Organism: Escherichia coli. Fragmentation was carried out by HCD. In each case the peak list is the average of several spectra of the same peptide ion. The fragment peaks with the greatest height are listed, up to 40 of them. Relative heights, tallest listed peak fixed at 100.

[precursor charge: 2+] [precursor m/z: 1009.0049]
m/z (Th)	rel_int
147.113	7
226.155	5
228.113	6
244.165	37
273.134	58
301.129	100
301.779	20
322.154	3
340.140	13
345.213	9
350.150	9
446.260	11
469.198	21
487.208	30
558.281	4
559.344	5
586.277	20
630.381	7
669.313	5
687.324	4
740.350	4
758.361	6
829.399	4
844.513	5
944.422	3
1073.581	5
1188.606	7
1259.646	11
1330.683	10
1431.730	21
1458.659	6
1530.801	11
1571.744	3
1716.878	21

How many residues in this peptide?
It contains 18 residues.

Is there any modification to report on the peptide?
None to report.

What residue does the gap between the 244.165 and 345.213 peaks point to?
Gap: 101.048 | Match: threonine (T) | Residue mass: 101.048

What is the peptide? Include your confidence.
HYWVTAADNDTLAITTPK (99%)

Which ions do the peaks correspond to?
147.113 (y1), 244.165 (y2), 345.213 (y3), 446.260 (y4), 559.344 (y5), 630.381 (y6), 844.513 (y8), 1073.581 (y10), 1188.606 (y11), 1259.646 (y12), 1330.683 (y13), 1431.730 (y14), 1530.801 (y15), 1716.878 (y16), 301.129 (b2), 487.208 (b3), 586.277 (b4), 687.324 (b5), 758.361 (b6), 829.399 (b7), 944.422 (b8), 1458.659 (b13), 1571.744 (b14), 226.155 (y2-H2O), 469.198 (b3-H2O), 669.313 (b5-H2O), 740.350 (b6-H2O), 273.134 (a2), 558.281 (a4), 322.154 (YW-CO internal), 350.150 (YW internal)

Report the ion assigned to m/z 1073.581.
Assignment for m/z 1073.581: y10, i.e. the last 10 residues (NDTLAITTPK), charge 1+.

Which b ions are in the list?
b2, b3, b4, b5, b6, b7, b8, b13 and b14.

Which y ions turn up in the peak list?
y1, y2, y3, y4, y5, y6, y8, y10, y11, y12, y13, y14, y15 and y16.